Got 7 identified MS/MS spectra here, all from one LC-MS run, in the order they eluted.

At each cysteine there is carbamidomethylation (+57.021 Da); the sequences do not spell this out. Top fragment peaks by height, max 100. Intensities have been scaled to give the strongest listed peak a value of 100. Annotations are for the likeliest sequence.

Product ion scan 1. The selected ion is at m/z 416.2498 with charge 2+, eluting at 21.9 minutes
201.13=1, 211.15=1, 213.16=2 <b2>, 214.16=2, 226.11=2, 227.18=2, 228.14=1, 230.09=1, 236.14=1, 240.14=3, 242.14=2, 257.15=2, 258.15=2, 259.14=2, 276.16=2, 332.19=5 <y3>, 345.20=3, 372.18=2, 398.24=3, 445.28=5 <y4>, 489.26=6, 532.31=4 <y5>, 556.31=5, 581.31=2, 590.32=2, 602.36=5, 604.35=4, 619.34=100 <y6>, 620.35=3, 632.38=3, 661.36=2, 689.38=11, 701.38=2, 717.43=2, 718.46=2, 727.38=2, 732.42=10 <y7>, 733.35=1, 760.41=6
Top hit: VISSIGQK - firm

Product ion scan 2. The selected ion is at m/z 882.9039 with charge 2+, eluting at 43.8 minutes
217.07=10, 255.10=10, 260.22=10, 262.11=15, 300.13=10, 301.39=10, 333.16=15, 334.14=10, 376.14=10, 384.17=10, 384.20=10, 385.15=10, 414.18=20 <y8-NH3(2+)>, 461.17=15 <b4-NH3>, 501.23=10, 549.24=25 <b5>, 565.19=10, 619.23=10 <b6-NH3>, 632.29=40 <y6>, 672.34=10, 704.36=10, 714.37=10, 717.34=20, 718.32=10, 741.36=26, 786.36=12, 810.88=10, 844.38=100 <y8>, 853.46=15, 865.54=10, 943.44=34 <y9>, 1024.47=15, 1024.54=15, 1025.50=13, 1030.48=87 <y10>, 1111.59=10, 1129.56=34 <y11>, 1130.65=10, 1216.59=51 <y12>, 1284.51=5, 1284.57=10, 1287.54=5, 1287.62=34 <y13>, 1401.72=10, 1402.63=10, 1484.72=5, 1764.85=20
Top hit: TDFNASVSVPDSSGPER - good

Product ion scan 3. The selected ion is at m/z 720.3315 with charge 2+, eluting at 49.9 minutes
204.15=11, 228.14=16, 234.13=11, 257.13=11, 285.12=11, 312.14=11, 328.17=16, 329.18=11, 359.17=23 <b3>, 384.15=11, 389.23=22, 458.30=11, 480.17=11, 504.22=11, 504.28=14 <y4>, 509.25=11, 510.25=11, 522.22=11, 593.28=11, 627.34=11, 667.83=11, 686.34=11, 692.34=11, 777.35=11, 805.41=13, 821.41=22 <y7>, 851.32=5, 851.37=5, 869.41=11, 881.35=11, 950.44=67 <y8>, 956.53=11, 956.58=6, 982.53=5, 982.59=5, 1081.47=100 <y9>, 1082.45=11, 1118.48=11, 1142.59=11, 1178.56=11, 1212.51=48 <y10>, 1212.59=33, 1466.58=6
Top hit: NLMMETSEDTLR - good

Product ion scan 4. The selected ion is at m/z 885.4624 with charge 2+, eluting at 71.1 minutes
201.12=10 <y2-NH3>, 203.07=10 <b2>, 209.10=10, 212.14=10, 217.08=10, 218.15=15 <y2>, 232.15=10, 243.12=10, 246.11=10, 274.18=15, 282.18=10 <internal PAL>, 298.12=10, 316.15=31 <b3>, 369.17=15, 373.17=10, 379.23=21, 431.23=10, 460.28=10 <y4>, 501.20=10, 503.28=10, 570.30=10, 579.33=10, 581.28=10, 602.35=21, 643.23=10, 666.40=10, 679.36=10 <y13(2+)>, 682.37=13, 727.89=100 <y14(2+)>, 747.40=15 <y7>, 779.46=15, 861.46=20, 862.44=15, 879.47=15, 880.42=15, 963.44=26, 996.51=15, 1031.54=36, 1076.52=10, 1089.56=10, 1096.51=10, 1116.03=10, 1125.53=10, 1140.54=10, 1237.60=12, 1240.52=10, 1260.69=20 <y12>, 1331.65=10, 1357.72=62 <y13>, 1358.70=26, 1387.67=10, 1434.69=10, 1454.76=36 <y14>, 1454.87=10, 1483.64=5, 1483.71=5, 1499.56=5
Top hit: SDIPPALLSEATDELAK - good

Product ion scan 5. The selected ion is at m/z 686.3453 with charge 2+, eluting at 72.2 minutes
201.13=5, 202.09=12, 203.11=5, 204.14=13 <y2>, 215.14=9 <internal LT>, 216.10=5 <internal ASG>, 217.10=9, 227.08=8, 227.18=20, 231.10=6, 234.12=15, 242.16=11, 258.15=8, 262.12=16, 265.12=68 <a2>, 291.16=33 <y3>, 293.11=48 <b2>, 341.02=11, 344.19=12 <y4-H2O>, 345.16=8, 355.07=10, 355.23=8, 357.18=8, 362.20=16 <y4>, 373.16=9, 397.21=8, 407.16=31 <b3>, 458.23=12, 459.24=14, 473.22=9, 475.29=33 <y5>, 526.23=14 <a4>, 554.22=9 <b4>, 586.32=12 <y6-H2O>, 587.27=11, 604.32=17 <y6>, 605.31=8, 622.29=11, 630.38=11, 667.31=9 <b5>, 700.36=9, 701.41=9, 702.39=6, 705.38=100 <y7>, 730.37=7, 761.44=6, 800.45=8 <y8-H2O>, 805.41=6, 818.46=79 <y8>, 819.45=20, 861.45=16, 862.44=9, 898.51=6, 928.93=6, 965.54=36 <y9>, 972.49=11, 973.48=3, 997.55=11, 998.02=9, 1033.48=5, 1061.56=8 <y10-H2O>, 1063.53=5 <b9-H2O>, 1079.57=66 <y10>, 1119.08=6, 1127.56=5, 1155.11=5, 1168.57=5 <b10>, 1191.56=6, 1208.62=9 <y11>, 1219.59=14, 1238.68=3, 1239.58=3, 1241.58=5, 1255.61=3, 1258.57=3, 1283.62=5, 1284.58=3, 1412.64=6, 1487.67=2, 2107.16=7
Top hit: YENFLTELASGK - firm

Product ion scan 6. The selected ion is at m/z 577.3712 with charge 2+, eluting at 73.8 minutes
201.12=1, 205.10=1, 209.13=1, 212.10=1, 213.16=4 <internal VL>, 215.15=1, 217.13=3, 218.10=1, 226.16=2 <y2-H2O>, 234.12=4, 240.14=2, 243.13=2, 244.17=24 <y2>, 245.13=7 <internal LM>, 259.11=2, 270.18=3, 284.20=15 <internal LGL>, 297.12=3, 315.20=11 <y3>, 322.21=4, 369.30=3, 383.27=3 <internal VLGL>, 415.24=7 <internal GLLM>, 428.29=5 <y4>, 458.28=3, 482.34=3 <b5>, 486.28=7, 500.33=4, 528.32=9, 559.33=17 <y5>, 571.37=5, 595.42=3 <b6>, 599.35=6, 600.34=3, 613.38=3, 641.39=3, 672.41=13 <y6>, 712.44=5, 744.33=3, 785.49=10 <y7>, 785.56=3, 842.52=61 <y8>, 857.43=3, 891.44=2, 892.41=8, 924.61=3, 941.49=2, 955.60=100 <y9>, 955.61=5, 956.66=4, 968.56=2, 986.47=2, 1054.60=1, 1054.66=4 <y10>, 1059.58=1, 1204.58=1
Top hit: VVLGLLMIAPK - firm

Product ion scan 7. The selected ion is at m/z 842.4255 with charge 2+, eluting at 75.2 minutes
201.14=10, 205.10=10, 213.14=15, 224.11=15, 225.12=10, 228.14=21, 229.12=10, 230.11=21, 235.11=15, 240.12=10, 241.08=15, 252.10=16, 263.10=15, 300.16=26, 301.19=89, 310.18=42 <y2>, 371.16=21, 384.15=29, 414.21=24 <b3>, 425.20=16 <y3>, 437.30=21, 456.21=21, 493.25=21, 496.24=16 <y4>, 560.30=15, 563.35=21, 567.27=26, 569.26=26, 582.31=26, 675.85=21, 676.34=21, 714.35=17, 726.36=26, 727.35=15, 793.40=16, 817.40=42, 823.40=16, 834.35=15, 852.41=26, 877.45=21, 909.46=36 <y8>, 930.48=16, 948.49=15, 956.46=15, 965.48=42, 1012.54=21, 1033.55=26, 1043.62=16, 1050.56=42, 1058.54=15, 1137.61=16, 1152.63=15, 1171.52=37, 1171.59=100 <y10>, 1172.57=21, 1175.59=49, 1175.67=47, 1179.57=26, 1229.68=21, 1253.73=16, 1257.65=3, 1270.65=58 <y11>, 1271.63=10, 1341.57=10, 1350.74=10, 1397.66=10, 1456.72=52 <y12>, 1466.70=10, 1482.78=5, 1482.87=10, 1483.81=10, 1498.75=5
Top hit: NIWVDFTQLAADYK - firm

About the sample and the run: The sample material stems from Oncorhynchus mykiss. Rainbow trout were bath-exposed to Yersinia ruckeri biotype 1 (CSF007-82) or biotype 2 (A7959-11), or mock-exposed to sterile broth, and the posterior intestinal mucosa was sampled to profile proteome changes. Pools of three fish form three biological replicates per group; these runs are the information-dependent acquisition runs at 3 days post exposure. Experimental condition: material: posterior intestinal mucosa; treatment: Yersinia ruckeri biotype 1 (CSF007-82) bath exposure; time: 3 days post exposure; extract: FASP tryptic digest. Digested with trypsin. Tandem mass spectra were obtained on TripleTOF 5600.